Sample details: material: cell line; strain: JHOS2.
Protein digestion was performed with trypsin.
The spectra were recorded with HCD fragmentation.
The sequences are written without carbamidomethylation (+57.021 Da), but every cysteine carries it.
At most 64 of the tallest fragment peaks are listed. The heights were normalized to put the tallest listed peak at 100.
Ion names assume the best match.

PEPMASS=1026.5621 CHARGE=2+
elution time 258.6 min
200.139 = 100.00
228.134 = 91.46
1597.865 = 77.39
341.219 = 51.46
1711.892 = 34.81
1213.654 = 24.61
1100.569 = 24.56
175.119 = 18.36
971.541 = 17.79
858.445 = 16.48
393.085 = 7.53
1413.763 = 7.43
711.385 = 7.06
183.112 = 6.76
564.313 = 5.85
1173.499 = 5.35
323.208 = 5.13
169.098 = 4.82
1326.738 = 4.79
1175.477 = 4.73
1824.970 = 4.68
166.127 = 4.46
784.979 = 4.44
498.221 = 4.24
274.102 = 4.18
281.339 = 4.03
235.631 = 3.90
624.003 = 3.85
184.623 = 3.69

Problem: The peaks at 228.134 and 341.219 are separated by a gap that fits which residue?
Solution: Gap 113.085: leucine or isoleucine (L/I), residue mass 113.084.

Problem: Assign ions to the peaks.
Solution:
* 175.119 = y1
* 564.313 = y4
* 711.385 = y5
* 858.445 = y6
* 971.541 = y7
* 1100.569 = y8
* 1213.654 = y9
* 1326.738 = y10
* 1413.763 = y11
* 1597.865 = y13
* 1711.892 = y14
* 1824.970 = y15
* 228.134 = b2
* 341.219 = b3
* 323.208 = b3-H2O
* 200.139 = a2

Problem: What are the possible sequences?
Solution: {"NLINPSSLLELFFELFR": "near certain, 99%"}

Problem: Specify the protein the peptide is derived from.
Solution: Protein SDA1 homolog (SDAD1, Q9NVU7), residues 111 to 127.

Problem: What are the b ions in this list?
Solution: b2 and b3.